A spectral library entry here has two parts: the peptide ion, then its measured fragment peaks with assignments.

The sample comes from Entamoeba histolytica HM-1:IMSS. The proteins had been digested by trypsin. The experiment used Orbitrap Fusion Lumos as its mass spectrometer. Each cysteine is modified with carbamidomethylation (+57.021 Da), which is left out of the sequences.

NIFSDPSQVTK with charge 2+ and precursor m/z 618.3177
mz = 129.10 I = 8.76 label = y1-H2O
mz = 130.09 I = 2.84 label = y1-NH3
mz = 136.08 I = 7.11
mz = 141.10 I = 5.69
mz = 147.11 I = 6.70 label = y1
mz = 155.12 I = 11.32
mz = 171.15 I = 5.78
mz = 175.12 I = 3.91
mz = 183.11 I = 11.41 label = internal VT-H2O
mz = 185.16 I = 1.55
mz = 199.14 I = 2.82
mz = 199.18 I = 1.95
mz = 200.14 I = 100.00 label = a2
mz = 201.12 I = 3.13 label = internal VT
mz = 207.11 I = 1.84 label = internal FS-CO
mz = 213.09 I = 1.38 label = internal DP
mz = 228.13 I = 22.40 label = b2
mz = 229.12 I = 1.54
mz = 233.16 I = 1.64
mz = 234.15 I = 1.25
mz = 235.11 I = 1.82 label = internal FS
mz = 244.21 I = 14.98
mz = 248.16 I = 3.88 label = y2
mz = 295.14 I = 3.11 label = internal PSQ-H2O
mz = 300.20 I = 6.99
mz = 312.15 I = 1.27
mz = 313.15 I = 7.32 label = internal PSQ
mz = 347.23 I = 3.63 label = y3
mz = 350.13 I = 1.59 label = internal FSD
mz = 375.20 I = 4.35 label = b3
mz = 384.22 I = 1.70
mz = 388.12 I = 7.31
mz = 412.22 I = 5.83 label = internal PSQV
mz = 417.25 I = 1.35
mz = 428.18 I = 1.29 label = internal DPSQ
mz = 475.29 I = 2.19 label = y4
mz = 513.27 I = 1.71 label = internal PSQVT
mz = 515.21 I = 1.31
mz = 516.28 I = 2.12
mz = 527.25 I = 1.49
mz = 562.32 I = 2.57 label = y5
mz = 599.32 I = 1.47
mz = 600.35 I = 1.32
mz = 614.28 I = 2.97
mz = 641.36 I = 2.40 label = y6-H2O
mz = 642.35 I = 1.51 label = y6-NH3
mz = 644.27 I = 1.80
mz = 658.30 I = 1.70
mz = 659.37 I = 49.10 label = y6
mz = 662.28 I = 2.76
mz = 679.34 I = 1.76
mz = 730.41 I = 7.10
mz = 743.33 I = 1.55 label = b7-H2O
mz = 761.35 I = 5.93 label = b7
mz = 772.35 I = 1.41
mz = 774.40 I = 7.29 label = y7
mz = 829.48 I = 3.61
mz = 861.43 I = 17.55 label = y8
mz = 891.42 I = 3.73
mz = 990.49 I = 2.74 label = y9-H2O
mz = 991.48 I = 1.46 label = y9-NH3
mz = 1008.50 I = 38.55 label = y9
mz = 1018.48 I = 1.25
mz = 1131.57 I = 2.96
Probability correct: 99%

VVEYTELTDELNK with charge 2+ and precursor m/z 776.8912
mz = 171.15 I = 100.00 label = a2
mz = 175.12 I = 4.21
mz = 187.14 I = 2.51 label = internal LT-CO
mz = 199.14 I = 67.14 label = b2
mz = 201.12 I = 5.49 label = internal VE-CO
mz = 213.09 I = 3.98 label = internal TE-H2O
mz = 215.14 I = 3.99 label = internal LT
mz = 217.08 I = 2.43 label = internal TD
mz = 226.12 I = 3.43
mz = 229.12 I = 11.40 label = internal VE
mz = 231.10 I = 5.23 label = internal TE
mz = 237.12 I = 2.35 label = internal YT-CO
mz = 244.13 I = 3.51 label = y2-NH3
mz = 244.21 I = 11.63
mz = 245.08 I = 3.34 label = internal DE
mz = 247.11 I = 6.58 label = internal YT-H2O
mz = 261.16 I = 17.10 label = y2
mz = 265.12 I = 14.78 label = internal YT
mz = 275.10 I = 3.08 label = internal EY-H2O
mz = 293.11 I = 4.46 label = internal EY
mz = 300.21 I = 4.95
mz = 328.19 I = 28.22 label = b3
mz = 344.18 I = 2.89 label = internal TEL
mz = 346.12 I = 4.05 label = internal TDE
mz = 358.14 I = 3.19
mz = 358.16 I = 2.02 label = internal DEL
mz = 374.24 I = 9.80 label = y3
mz = 376.15 I = 9.30 label = internal EYT-H2O
mz = 392.18 I = 3.86 label = internal VEY
mz = 394.16 I = 4.95 label = internal EYT
mz = 441.20 I = 2.78
mz = 459.21 I = 5.92 label = internal ELTD
mz = 463.26 I = 2.64 label = a4
mz = 475.22 I = 4.90
mz = 485.27 I = 2.71 label = y4-H2O
mz = 487.18 I = 5.19
mz = 491.25 I = 3.06 label = b4
mz = 503.28 I = 14.72 label = y4
mz = 505.19 I = 5.40
mz = 523.21 I = 3.06 label = internal EYTE
mz = 560.26 I = 2.07
mz = 572.29 I = 2.02
mz = 588.25 I = 2.74
mz = 608.29 I = 2.17
mz = 618.31 I = 12.90 label = y5
mz = 636.29 I = 2.43
mz = 650.81 I = 2.06
mz = 671.29 I = 2.16
mz = 689.29 I = 3.00
mz = 701.34 I = 2.88
mz = 719.36 I = 34.20 label = y6
mz = 832.44 I = 28.22 label = y7
mz = 852.36 I = 2.19
mz = 943.47 I = 4.28 label = y8-H2O
mz = 961.48 I = 23.40 label = y8
mz = 963.39 I = 2.56
mz = 981.40 I = 3.11
mz = 1044.52 I = 2.59 label = y9-H2O
mz = 1062.53 I = 42.82 label = y9
mz = 1207.58 I = 3.83 label = y10-H2O
mz = 1225.59 I = 29.59 label = y10
mz = 1336.63 I = 9.42 label = y11-H2O
mz = 1354.64 I = 41.43 label = y11
mz = 1453.71 I = 3.77 label = y12
Probability correct: 99%

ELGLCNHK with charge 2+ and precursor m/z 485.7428
mz = 102.05 I = 13.65 label = a1
mz = 110.07 I = 10.39 label = immonium H
mz = 129.07 I = 4.95
mz = 129.10 I = 31.74 label = y1-H2O
mz = 130.09 I = 8.63 label = y1-NH3
mz = 133.04 I = 7.33 label = immonium C(cam)
mz = 136.08 I = 11.90
mz = 141.07 I = 5.56
mz = 143.12 I = 24.49 label = internal LG-CO
mz = 147.11 I = 14.92 label = y1
mz = 156.08 I = 3.45
mz = 170.12 I = 3.96
mz = 171.11 I = 5.64 label = internal LG
mz = 175.12 I = 4.67
mz = 184.11 I = 6.86
mz = 197.13 I = 51.66
mz = 207.11 I = 2.81
mz = 209.09 I = 13.84
mz = 215.14 I = 100.00 label = a2
mz = 221.14 I = 2.58
mz = 223.11 I = 5.11
mz = 225.12 I = 26.64 label = b2-H2O
mz = 226.12 I = 5.51
mz = 243.13 I = 7.89 label = b2
mz = 244.21 I = 5.14
mz = 252.11 I = 5.58 label = internal NH
mz = 254.15 I = 5.12
mz = 255.15 I = 2.92
mz = 266.16 I = 9.88 label = y2-H2O
mz = 279.63 I = 4.56 label = y4^2+
mz = 282.14 I = 2.76 label = b3-H2O
mz = 284.17 I = 21.15 label = y2
mz = 300.16 I = 4.29 label = b3
mz = 300.20 I = 3.06
mz = 336.17 I = 11.32 label = y5^2+
mz = 346.15 I = 2.94
mz = 364.68 I = 32.71 label = y6^2+
mz = 367.23 I = 5.69
mz = 381.19 I = 5.36 label = y3-NH3
mz = 395.11 I = 3.49
mz = 395.23 I = 2.79 label = b4-H2O
mz = 398.21 I = 14.33 label = y3
mz = 412.14 I = 7.79 label = internal CNH
mz = 421.22 I = 14.62 label = y7^2+
mz = 430.15 I = 4.17
mz = 434.21 I = 2.49
mz = 467.73 I = 2.51
mz = 468.22 I = 5.02
mz = 476.74 I = 28.59 label = parent-H2O^2+
mz = 523.21 I = 5.03
mz = 540.23 I = 4.96 label = y4-H2O
mz = 541.22 I = 18.69 label = y4-NH3
mz = 554.25 I = 10.69
mz = 558.24 I = 56.45 label = y4
mz = 582.24 I = 11.74
mz = 600.25 I = 8.87
mz = 665.34 I = 29.32
mz = 671.33 I = 12.42 label = y5
mz = 693.31 I = 3.75
mz = 710.34 I = 9.57
mz = 711.32 I = 16.93 label = y6-NH3
mz = 728.35 I = 89.99 label = y6
mz = 824.37 I = 2.93 label = b7
mz = 841.43 I = 3.29 label = y7
Probability correct: 99%